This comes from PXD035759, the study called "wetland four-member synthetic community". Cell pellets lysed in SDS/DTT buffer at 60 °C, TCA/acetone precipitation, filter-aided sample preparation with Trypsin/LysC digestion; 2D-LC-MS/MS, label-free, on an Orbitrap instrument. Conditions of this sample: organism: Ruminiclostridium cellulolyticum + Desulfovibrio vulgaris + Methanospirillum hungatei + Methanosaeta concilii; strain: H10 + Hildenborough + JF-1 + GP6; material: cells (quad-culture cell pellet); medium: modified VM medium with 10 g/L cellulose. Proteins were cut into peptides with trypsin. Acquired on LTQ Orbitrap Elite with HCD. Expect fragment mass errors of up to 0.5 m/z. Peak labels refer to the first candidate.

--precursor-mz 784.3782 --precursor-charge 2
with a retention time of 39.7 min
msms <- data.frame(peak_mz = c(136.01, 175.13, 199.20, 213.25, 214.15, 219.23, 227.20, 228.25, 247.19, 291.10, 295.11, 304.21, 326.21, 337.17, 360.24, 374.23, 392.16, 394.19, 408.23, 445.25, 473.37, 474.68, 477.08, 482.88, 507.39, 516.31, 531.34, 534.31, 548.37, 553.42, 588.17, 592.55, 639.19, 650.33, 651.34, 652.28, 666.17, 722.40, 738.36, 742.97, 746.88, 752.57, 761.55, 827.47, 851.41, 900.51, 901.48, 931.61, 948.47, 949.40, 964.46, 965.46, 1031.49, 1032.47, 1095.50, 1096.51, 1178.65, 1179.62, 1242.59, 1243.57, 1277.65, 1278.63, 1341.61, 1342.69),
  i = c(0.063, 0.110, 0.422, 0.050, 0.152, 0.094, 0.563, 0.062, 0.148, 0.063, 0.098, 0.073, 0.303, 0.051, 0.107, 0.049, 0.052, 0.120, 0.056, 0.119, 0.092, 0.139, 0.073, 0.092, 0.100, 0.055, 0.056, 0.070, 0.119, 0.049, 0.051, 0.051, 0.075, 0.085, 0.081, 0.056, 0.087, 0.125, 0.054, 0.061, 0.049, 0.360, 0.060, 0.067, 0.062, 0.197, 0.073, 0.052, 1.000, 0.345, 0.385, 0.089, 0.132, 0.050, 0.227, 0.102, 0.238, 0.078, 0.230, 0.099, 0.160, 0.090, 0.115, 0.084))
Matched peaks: {"175.13": "y1", "199.20": "a2", "227.20": "b2", "304.21": "y2", "326.21": "b3", "473.37": "b4", "474.68": "y8++", "516.31": "y4-H2O", "534.31": "y4", "548.37": "y9++", "722.40": "y6", "851.41": "y7", "948.47": "y8", "949.40": "y8 iso1", "1095.50": "y9", "1096.51": "y9 iso1", "1242.59": "y10", "1243.57": "y10 iso1", "1341.61": "y11", "1342.69": "y11 iso1"}
Proposed peptide: IIVFM(+15.99)PEGMTEER
Reliability: fairly high, 95%
Mods: oxidation on M5
Theoretical neutral mass: 1566.7422 Da
Explained intensity: 50%
Backbone bonds with an ion: 9 of 12
Protein: Pyridoxal-5'-phosphate-dependent protein beta subunit (Ccel_0413, B8I5Y0)
Protein positions: 95-107
Species: Ruminiclostridium cellulolyticum